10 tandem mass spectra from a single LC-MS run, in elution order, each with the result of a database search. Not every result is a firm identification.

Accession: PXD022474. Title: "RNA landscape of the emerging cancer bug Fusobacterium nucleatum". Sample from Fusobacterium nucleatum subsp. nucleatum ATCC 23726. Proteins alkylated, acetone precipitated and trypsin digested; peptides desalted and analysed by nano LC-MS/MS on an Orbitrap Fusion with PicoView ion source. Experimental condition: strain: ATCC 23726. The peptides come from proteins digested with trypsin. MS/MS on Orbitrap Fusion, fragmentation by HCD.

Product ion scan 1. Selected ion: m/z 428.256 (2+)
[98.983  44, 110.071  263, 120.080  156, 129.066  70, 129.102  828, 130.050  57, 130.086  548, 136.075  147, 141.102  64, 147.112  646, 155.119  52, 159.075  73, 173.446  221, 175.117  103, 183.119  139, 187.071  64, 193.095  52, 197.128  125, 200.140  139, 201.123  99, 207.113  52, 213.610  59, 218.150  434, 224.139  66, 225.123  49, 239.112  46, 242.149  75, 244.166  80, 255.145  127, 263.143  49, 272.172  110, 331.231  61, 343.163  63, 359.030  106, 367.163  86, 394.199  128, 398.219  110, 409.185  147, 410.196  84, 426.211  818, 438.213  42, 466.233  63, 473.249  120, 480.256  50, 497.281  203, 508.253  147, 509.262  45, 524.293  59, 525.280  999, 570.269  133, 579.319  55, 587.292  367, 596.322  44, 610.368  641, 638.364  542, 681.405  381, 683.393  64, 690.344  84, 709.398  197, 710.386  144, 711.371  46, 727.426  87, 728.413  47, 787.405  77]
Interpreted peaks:
129.102  y1-H2O
130.086  y1-NH3
147.112  y1
200.140  y2-H2O
201.123  y2-NH3
218.150  y2
263.143  b4^2+
331.231  y3
343.163  internal NEV
398.219  a3
409.185  b3-NH3
426.211  b3
497.281  a4
508.253  b4-NH3
525.280  b4
610.368  a5
638.364  b5
681.405  a6
709.398  b6
What it could be:
#1 (+26.02)-RNEVIAK	strong
PTMs: an acetaldehyde adduct on the N-terminus; Theoretical neutral mass: 854.4974 Da; Order taken from the database: R1-E3

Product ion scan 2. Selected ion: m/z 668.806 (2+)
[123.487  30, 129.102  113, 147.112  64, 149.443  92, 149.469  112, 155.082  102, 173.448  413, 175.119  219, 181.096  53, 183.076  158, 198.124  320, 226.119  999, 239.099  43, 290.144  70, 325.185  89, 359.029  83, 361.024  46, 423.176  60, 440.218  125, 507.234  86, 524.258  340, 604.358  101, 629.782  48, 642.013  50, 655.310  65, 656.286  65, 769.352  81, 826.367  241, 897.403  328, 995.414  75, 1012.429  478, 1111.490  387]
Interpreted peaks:
175.119  y1
198.124  a2
226.119  b2
290.144  y2
325.185  b3
440.218  b4
507.234  y4-NH3
524.258  y4
655.310  y5
769.352  y6
826.367  y7
897.403  y8
995.414  y9-NH3
1012.429  y9
1111.490  y10
What it could be:
#1 (+26.02)-AQVDAGNMPHDR	strong
PTMs: an acetaldehyde adduct on the N-terminus; Theoretical neutral mass: 1335.5990 Da; Order taken from the database: A1-Q2, P9-H10

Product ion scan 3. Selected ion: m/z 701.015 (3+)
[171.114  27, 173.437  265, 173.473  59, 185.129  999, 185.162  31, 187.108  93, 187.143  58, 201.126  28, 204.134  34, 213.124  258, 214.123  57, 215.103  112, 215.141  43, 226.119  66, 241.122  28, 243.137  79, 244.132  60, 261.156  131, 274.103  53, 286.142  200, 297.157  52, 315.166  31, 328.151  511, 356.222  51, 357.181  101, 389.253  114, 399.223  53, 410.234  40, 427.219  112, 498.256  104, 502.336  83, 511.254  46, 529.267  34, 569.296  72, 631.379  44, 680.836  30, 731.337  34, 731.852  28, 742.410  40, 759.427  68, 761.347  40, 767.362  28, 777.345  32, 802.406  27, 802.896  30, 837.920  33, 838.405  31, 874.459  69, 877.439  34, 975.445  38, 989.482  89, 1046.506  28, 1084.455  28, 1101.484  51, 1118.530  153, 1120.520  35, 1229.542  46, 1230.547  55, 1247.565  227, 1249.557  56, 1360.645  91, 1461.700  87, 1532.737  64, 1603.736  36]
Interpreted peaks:
171.114  internal VA
185.129  a2
187.108  internal VD-CO
187.143  internal TL-CO
213.124  b2
215.103  internal VD
215.141  internal TL
244.132  y2-NH3
261.156  y2
286.142  internal DVA
315.166  internal AAAT
328.151  b3
389.253  y3
399.223  a4
427.219  b4
498.256  b5
502.336  y4
569.296  b6
631.379  y5
680.836  y11^2+
742.410  y6-NH3
759.427  y6
802.406  y14^2+
837.920  y15^2+
874.459  y7
989.482  y8
1118.530  y9
1229.542  y10-H2O
1230.547  y10-NH3
1247.565  y10
1360.645  y11
1461.700  y12
1532.737  y13
What it could be:
#1 (+26.02)-SVDVAAATLEEDDQELKNK	strong
PTMs: an acetaldehyde adduct on the N-terminus; Theoretical neutral mass: 2100.0223 Da; Order taken from the database: S1-V2, N18-K19

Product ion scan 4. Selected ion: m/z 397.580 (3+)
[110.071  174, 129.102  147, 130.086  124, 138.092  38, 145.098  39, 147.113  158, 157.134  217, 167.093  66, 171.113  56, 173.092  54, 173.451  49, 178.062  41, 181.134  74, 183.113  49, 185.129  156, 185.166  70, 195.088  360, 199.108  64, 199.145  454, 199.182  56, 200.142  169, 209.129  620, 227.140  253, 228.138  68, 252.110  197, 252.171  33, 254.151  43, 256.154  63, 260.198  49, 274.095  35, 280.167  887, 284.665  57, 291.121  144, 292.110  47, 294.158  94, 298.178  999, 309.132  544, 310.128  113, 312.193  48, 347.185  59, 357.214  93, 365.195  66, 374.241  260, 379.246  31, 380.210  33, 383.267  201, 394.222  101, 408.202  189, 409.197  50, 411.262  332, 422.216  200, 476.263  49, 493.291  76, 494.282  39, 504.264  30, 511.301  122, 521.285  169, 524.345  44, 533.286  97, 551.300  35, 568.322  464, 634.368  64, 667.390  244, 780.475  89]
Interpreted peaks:
110.071  imm H
129.102  y1-H2O
130.086  y1-NH3
145.098  internal TA-CO
147.113  y1
157.134  internal AL-CO
167.093  internal GH-CO
173.092  internal TA
185.129  internal AL
195.088  internal GH
199.145  a2
209.129  b2-H2O
227.140  b2
252.110  internal HN
256.154  y4^2+
260.198  y2
280.167  b3-H2O
284.665  y5^2+
294.158  internal VGH
298.178  b3
309.132  internal GHN
357.214  y3-NH3
365.195  internal HNI
374.241  y3
383.267  a4
408.202  internal VGHN
411.262  b4
422.216  internal GHNI
493.291  y4-H2O
511.301  y4
524.345  b5
551.300  y5-NH3
568.322  y5
667.390  y6
780.475  y7
What it could be:
#1 (+26.02)-VTALLVGHNIK	strong
PTMs: an acetaldehyde adduct on the N-terminus; Theoretical neutral mass: 1189.7183 Da; Order taken from the database: V1-T2

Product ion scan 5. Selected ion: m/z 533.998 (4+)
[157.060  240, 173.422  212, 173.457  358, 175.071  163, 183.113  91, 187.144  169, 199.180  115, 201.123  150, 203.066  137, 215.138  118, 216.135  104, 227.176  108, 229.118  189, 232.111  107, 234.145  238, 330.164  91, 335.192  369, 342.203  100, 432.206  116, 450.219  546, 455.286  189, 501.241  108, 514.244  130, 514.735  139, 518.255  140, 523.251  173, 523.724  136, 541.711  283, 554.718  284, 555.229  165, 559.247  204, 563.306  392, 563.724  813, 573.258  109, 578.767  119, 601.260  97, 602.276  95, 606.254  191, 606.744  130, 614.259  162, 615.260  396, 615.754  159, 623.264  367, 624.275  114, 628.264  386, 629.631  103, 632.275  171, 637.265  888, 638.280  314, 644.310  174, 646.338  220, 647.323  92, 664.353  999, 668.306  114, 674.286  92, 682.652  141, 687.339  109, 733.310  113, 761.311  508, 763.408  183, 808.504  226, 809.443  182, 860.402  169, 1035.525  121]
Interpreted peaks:
175.071  a2
183.113  internal VT-H2O
187.144  internal TL-CO
201.123  internal VT
203.066  b2
215.138  internal TL
216.135  y2-H2O
229.118  internal EV
234.145  y2
335.192  y3
432.206  y4-H2O
450.219  y4
554.718  b10-H2O^2+
563.306  y5
563.724  b10^2+
578.767  y10-H2O^2+
614.259  b6-H2O
632.275  b6
637.265  b11^2+
644.310  y17^3+
646.338  y6-H2O
647.323  y6-NH3
664.353  y6
682.652  y18^3+
733.310  a7
761.311  b7
763.408  y7
What it could be:
#1 SDDRTGEVVEFPVTLDTSK, carrying a calcium ion in place of two protons (+37.947 Da) at an undetermined site	strong

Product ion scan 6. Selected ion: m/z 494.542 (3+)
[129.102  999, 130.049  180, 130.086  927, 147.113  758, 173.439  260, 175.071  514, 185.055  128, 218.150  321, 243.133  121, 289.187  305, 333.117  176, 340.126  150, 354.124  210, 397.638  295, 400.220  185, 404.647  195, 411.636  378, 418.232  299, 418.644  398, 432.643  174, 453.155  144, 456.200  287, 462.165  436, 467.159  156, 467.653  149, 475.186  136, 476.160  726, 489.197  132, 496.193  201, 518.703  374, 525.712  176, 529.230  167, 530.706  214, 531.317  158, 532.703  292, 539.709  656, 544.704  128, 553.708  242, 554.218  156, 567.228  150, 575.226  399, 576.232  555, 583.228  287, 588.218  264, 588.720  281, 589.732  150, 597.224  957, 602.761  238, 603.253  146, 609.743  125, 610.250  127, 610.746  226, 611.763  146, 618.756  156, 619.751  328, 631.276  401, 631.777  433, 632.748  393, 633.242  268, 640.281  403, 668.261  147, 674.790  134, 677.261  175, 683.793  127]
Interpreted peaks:
129.102  y1-H2O
130.086  y1-NH3
147.113  y1
175.071  a2
185.055  b2-H2O
218.150  y2
289.187  y3
400.220  y4-H2O
418.232  y4
456.200  y12^3+
529.230  y9-H2O^2+
531.317  y5
602.761  y10-H2O^2+
603.253  y10-NH3^2+
611.763  y10^2+
631.276  y11-H2O^2+
631.777  y11-NH3^2+
640.281  y11^2+
674.790  y12-H2O^2+
683.793  y12^2+
What it could be:
#1 DSGFTFEELEAAK plus a calcium ion in place of two protons (+37.947 Da), site not determined	strong

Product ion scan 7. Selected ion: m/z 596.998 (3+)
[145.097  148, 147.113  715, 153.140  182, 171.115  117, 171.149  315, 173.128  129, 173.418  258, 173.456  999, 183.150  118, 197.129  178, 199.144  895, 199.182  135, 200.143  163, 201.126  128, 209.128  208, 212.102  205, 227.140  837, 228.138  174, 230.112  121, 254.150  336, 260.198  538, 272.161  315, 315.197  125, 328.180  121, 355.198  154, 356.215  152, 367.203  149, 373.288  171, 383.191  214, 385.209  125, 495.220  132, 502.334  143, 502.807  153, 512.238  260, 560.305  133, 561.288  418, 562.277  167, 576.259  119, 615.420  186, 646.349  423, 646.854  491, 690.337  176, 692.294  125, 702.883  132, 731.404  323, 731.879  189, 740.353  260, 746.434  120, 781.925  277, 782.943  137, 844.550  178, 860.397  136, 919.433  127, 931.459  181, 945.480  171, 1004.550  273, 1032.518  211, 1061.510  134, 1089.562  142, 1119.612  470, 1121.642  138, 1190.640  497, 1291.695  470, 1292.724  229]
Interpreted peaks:
147.113  y1
199.144  a2
209.128  b2-H2O
212.102  internal ATG-H2O
227.140  b2
230.112  internal ATG
254.150  internal TGL-H2O
260.198  y2
272.161  internal TGL
328.180  b3
356.215  internal LEL
367.203  b4-H2O
385.209  b4
560.305  y9^2+
646.349  y11^2+
646.854  y11^2+ isotope
702.883  y12^2+
731.404  y13^2+
781.925  y14^2+
844.550  y7
1119.612  y9
1190.640  y10
1291.695  y11
What it could be:
#1 (+42.01)-IATGLTADC(+57.02)TKLELLK	moderate

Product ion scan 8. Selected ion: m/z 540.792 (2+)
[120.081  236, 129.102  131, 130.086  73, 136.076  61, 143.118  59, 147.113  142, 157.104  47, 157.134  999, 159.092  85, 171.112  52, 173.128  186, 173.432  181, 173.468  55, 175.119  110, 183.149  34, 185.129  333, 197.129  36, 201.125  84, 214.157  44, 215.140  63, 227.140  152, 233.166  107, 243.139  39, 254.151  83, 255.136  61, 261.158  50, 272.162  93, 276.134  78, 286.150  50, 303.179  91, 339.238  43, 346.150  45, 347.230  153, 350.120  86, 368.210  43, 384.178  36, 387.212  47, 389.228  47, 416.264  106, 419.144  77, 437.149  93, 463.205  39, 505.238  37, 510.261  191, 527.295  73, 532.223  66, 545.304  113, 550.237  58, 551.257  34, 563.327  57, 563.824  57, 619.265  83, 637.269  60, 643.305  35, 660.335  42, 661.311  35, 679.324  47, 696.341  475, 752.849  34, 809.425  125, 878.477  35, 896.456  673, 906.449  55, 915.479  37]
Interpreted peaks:
129.102  y1-H2O
130.086  y1-NH3
147.113  y1
157.134  a2
159.092  imm W
173.128  internal LS-CO
185.129  b2
201.125  internal LS
254.151  b3-H2O
272.162  b3
347.230  y3
350.120  internal WM(+31.99)
437.149  internal WM(+31.99)S
463.205  internal LWM(+31.99)
510.261  y4
550.237  internal SLWM(+31.99)
696.341  y5
809.425  y6
896.456  y7
What it could be:
#1 ALSLWM(+31.99)SIK	moderate
#2 ALSIWM(+31.99)SIK	very weak

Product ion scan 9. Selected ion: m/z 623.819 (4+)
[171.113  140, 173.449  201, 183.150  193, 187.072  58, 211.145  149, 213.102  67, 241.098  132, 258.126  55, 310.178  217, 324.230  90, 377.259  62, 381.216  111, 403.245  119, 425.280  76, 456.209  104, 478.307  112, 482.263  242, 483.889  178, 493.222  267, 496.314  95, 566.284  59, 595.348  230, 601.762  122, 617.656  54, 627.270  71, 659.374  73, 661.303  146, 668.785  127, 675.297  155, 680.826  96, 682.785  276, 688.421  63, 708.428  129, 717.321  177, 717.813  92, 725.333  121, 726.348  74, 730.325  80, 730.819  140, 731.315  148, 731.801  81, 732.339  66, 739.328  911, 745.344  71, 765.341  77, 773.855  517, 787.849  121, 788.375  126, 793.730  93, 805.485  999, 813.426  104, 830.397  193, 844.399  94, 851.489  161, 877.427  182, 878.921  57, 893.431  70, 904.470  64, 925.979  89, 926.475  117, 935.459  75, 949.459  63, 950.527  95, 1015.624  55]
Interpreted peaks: no assignments
What it could be: no peptide assigned

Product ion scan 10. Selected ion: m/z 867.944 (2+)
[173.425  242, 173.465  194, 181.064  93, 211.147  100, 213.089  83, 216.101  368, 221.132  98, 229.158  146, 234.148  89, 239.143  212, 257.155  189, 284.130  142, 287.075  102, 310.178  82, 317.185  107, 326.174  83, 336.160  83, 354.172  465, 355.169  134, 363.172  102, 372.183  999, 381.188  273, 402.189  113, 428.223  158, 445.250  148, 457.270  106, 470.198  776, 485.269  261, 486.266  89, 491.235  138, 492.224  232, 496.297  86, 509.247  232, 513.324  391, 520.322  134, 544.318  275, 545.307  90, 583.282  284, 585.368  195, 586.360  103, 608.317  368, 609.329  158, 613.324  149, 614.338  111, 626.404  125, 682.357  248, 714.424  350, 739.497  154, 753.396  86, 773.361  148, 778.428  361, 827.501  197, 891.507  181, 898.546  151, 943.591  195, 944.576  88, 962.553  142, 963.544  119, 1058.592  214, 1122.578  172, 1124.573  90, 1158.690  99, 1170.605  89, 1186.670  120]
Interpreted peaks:
229.158  a2
234.148  y2
239.143  b2-H2O
257.155  b2
317.185  y3-CH4SO
354.172  b3-H2O
363.172  y3-H2O
372.183  b3
381.188  y3
402.189  internal LQC(+57.02)
445.250  y4-CH4SO
457.270  a4
485.269  b4
491.235  y4-H2O
492.224  y4-NH3
509.247  y4
544.318  y5-CH4SO
608.317  y5
613.324  b5
682.357  y12^2+
714.424  y7-CH4SO
773.361  b6
778.428  y7
891.507  y8
898.546  y9-CH4SO
962.553  y9
1122.578  y10
What it could be:
#1 (+42.01)-ITDLQC(+57.02)ALGIVQM(+15.99)SK	strong
PTMs: acetylation on the N-terminus, carbamidomethylation on C6 and oxidation on M13; Theoretical neutral mass: 1733.8692 Da; Order taken from the database: I1-T2, G9-I10, S14-K15